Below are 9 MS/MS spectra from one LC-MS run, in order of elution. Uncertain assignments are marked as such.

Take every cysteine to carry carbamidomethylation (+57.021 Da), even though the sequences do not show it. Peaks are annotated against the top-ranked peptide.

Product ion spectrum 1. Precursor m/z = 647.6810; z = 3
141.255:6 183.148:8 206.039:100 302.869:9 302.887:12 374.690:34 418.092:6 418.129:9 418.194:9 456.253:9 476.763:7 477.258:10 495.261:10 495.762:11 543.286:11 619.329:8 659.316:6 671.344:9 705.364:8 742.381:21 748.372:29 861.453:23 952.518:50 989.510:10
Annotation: 374.69: b7^2, 456.25: y4, 476.76: y9^2, 477.26: b4, 495.26: b9^2, 495.76: b9^2+i, 543.29: y5, 619.33: b6, 671.34: y6, 742.38: y7, 748.37: b7, 861.45: b8, 952.52: y9, 989.51: b9
Best match: (+26.02)-KGQHAAEIQPLAQSHATK [85%]; alternatively something else [15%]
Mass error: -0.8 ppm
Observed mass: 1940.021 Da

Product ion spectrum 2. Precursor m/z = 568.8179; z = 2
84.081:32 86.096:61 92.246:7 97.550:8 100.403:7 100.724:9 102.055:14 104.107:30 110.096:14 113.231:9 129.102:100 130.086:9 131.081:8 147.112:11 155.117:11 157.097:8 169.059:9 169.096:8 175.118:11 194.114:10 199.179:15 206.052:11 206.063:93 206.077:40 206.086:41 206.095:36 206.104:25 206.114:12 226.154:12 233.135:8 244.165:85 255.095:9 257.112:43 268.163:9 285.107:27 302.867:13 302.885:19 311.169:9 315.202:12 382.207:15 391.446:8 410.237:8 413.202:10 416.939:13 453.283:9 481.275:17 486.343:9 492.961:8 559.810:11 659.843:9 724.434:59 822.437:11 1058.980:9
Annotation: 84.08: K-NH3 immonium, 102.06: E immonium, 129.10: y1-H2O, 130.09: y1-NH3, 147.11: y1, 226.15: y2-H2O, 244.17: y2, 257.11: a2, 268.16: internal-PAV, 285.11: b2, 311.17: internal-AAAP, 315.20: y3, 410.24: internal-PAVAA, 413.20: b3, 481.28: internal-PAVAAA, 559.81: p-H2O^2, 724.43: y8, 822.44: b8
Best match: (+26.02)-EEKPAVAAAPK [80%]; alternatively something else [20%]
Observed mass: 1135.621 Da

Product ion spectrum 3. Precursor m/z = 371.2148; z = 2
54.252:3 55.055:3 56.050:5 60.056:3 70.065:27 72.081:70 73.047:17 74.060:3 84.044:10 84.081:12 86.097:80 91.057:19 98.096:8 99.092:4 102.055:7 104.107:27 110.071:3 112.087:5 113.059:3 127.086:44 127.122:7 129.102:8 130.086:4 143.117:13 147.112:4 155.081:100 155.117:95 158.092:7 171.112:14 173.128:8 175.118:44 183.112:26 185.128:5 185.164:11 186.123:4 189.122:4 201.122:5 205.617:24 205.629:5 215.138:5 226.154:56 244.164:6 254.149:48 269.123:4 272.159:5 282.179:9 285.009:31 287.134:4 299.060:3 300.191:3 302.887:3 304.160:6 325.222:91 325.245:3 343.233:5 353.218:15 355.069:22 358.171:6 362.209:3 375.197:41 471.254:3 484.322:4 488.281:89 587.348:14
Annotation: 70.07: a1, 72.08: V immonium, 84.04: E-H2O immonium, 86.10: L/I immonium, 102.06: E immonium, 112.09: R-NH3 immonium, 127.09: a2, 155.08: b2, 158.09: y1-NH3, 175.12: y1, 185.13: internal-LA, 226.15: a3, 254.15: b3, 287.13: y2-NH3, 304.16: y2, 358.17: y3-NH3, 362.21: p-H2O^2, 375.20: y3, 471.25: y4-NH3, 488.28: y4, 587.35: y5
Best match: (+26.02)-AGVLAER [90%]
Mass error: -4.1 ppm
Observed mass: 740.415 Da

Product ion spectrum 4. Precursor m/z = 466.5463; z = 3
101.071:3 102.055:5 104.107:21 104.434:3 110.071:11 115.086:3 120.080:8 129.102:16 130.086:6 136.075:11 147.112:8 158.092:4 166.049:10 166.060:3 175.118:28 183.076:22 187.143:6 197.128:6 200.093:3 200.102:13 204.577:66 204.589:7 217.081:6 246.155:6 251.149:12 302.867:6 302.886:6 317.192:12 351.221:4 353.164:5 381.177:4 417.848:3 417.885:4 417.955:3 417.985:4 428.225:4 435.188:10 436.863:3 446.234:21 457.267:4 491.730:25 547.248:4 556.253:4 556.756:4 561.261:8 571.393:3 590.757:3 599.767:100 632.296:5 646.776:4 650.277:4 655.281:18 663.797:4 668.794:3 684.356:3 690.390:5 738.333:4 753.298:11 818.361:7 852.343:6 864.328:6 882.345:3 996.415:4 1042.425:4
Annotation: none
Best match: none found
Observed mass: 1396.617 Da

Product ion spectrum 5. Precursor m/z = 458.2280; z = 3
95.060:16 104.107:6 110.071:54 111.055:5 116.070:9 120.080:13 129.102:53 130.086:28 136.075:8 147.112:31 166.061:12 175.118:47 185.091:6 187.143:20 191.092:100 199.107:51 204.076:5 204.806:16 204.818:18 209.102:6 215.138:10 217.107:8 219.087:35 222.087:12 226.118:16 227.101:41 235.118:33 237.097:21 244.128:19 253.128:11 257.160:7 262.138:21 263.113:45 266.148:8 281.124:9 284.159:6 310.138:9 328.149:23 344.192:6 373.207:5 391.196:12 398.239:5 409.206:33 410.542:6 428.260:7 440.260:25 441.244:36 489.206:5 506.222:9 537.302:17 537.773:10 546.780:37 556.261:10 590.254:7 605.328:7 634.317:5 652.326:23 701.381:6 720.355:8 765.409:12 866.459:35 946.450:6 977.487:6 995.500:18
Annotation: 110.07: H immonium, 116.07: a1, 120.08: F immonium, 129.10: y1-H2O, 130.09: y1-NH3, 147.11: y1, 244.13: y2-H2O, 253.13: a2, 262.14: y2, 263.11: b2-H2O, 281.12: b2, 310.14: internal-PET-H2O, 328.15: internal-PET, 391.20: y3-H2O, 409.21: y3, 410.54: y10^3, 489.21: b4-H2O, 506.22: internal-DKFD, 537.30: y4, 537.77: y9-H2O^2, 546.78: y9^2, 556.26: internal-PETLD, 590.25: b5-H2O, 634.32: y5-H2O, 652.33: y5, 765.41: y6, 866.46: y7, 946.45: b8-H2O, 977.49: y8-H2O, 995.50: y8
Best match: (+42.01)-THPETLDKFDK [90%]
Elemental formula: C61H93N15O21
Mass error: -3.5 ppm
Observed mass: 1371.662 Da

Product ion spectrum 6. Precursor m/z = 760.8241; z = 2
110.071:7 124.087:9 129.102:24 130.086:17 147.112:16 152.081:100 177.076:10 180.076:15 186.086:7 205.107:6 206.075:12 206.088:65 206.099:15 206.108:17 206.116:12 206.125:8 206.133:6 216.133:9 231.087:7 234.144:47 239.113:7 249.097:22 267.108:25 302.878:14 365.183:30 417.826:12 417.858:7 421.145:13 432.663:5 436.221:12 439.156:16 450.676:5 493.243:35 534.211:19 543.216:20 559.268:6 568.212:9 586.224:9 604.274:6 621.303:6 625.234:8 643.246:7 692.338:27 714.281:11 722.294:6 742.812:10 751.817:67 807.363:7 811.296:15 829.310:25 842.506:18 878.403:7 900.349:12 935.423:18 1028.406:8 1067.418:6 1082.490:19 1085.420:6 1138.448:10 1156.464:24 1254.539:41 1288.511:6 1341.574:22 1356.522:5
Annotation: 110.07: H immonium, 129.10: y1-H2O, 130.09: y1-NH3, 147.11: y1, 152.08: a1, 180.08: b1, 186.09: internal-QG, 216.13: y2-H2O, 234.14: y2, 239.11: a2, 249.10: b2-H2O, 267.11: b2, 365.18: y3, 421.15: b4-H2O, 436.22: y4, 439.16: b4, 450.68: b9^2, 493.24: y5, 534.21: b11-H2O^2, 543.22: b11^2, 568.21: b5-H2O, 586.22: b5, 604.27: y6-NH3, 621.30: y6, 625.23: b6-H2O, 643.25: b6, 692.34: y7, 714.28: b7, 751.82: p-H2O^2, 807.36: y8, 811.30: b8-H2O, 829.31: b8, 878.40: y9, 900.35: b9, 935.42: y10, 1028.41: b10, 1067.42: b11-H2O, 1082.49: y11, 1085.42: b11, 1138.45: b12-H2O, 1156.46: b12, 1254.54: y13, 1341.57: y14, 1356.52: b14-H2O
Best match: (+42.01)-HSGDFGADAQGAMSK [75%]; alternatively something else [25%]
Observed mass: 1519.634 Da

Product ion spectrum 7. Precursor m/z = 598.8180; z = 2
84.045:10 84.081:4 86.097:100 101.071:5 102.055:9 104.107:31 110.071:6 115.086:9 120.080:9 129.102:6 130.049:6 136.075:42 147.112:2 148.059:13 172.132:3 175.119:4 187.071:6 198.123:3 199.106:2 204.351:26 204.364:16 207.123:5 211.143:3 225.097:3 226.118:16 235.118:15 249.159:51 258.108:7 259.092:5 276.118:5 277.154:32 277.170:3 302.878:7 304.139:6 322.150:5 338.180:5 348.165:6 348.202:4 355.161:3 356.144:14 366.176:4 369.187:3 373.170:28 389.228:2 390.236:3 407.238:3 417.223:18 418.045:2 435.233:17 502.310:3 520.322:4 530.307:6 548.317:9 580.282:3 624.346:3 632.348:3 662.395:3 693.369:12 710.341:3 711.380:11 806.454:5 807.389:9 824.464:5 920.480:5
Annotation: 84.05: Q-NH3 immonium, 86.10: L/I immonium, 101.07: Q immonium, 110.07: H immonium, 130.05: y1-H2O, 136.08: Y immonium, 148.06: y1, 198.12: internal-PQ-CO, 207.12: internal-PH-CO, 211.14: internal-LP, 225.10: internal-HS, 226.12: internal-PQ, 235.12: internal-PH, 249.16: a2, 258.11: y2-H2O, 259.09: y2-NH3, 276.12: y2, 277.15: b2, 304.14: internal-PHS-H2O, 322.15: internal-PHS, 338.18: internal-HSL, 348.20: internal-LPH, 355.16: y3-H2O, 356.14: y3-NH3, 373.17: y3, 390.24: b3, 435.23: internal-LPHS, 624.35: b5, 693.37: b6-H2O, 710.34: y6, 711.38: b6, 806.45: b7-H2O, 807.39: y7, 824.46: b7, 920.48: y8
Best match: IYLPHSLPQQ(+0.98) [98%]
Elemental formula: C56H85N13O16
Mass error: -1.9 ppm
Observed mass: 1195.621 Da

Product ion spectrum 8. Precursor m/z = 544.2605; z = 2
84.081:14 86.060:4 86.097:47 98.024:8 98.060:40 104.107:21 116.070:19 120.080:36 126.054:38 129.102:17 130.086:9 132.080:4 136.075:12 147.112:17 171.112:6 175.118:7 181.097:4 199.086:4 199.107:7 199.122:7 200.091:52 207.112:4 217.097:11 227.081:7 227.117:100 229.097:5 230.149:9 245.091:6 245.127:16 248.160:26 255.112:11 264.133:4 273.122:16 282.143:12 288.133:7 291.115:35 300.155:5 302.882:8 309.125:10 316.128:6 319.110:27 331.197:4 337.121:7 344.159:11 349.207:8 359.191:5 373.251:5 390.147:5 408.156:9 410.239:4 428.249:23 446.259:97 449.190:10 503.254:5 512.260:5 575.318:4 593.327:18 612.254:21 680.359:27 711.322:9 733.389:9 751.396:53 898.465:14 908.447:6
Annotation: 84.08: K-NH3 immonium, 120.08: F immonium, 129.10: y1-H2O, 130.09: y1-NH3, 147.11: y1, 230.15: y2-H2O, 248.16: y2, 273.12: b2-CH4SO, 282.14: internal-PTT-H2O, 300.16: internal-PTT, 309.13: a2, 319.11: b2-H2O, 331.20: y3-H2O, 337.12: b2, 344.16: b3-CH4SO, 349.21: y3, 390.15: b3-H2O, 408.16: b3, 428.25: y4-H2O, 446.26: y4, 512.26: p-CH4SO^2, 575.32: y5-H2O, 593.33: y5, 680.36: y6, 733.39: y7-H2O, 751.40: y7, 898.47: y8
Best match: (+42.01)-M(+15.99)FASFPTTK [90%]
Elemental formula: C50H74N10O15S
Mass error: +0.8 ppm
Observed mass: 1086.506 Da

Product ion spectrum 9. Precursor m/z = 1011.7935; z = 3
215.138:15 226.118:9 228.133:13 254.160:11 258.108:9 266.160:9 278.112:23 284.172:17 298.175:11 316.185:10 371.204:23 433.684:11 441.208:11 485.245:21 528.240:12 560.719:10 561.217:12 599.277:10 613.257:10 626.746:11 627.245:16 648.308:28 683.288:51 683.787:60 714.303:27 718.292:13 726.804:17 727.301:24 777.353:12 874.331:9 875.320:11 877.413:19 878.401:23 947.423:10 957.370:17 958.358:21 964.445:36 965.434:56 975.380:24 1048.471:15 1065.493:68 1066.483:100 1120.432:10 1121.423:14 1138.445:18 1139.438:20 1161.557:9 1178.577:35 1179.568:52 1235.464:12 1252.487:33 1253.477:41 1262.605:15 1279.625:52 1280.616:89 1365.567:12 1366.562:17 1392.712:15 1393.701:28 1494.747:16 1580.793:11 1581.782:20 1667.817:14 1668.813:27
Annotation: 215.14: internal-TL, 226.12: internal-PQ, 228.13: internal-NL, 266.16: y2-H2O, 278.11: internal-YN, 284.17: y2, 298.18: internal-TLT-H2O, 316.19: internal-TLT, 371.20: y3, 441.21: b4, 485.25: y4, 528.24: b5, 599.28: b6, 613.26: internal-PQNSAD, 648.31: y5, 714.30: b7, 777.35: y6, 874.33: b8, 878.40: y7, 947.42: y8-H2O, 957.37: b9-H2O, 958.36: b9-NH3, 965.43: y8, 975.38: b9, 1048.47: y9-H2O, 1066.48: y9, 1120.43: b10-H2O, 1121.42: b10-NH3, 1138.45: b10, 1161.56: y10-H2O, 1179.57: y10, 1235.46: b11-NH3, 1252.49: b11, 1262.61: y11-H2O, 1280.62: y11, 1365.57: b12, 1366.56: b12+i, 1393.70: y12, 1494.75: y13, 1581.78: y14, 1668.81: y15
Best match: TPQNSADCTYNLSSTLTLTSTQ(+0.98)YNSHK [65%]; alternatively PTQNSADCTYNLSSTLTLTSTQ(+0.98)YNSHK [35%]
Two adjacent residues could be the other way round.
Observed mass: 3032.359 Da

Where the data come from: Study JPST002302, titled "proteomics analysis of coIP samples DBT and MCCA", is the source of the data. Organism: Mus musculus. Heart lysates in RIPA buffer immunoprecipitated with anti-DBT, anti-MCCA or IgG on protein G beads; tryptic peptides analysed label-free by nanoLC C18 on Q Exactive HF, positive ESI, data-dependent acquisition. enzyme=trypsin. The fragmentation method was HCD.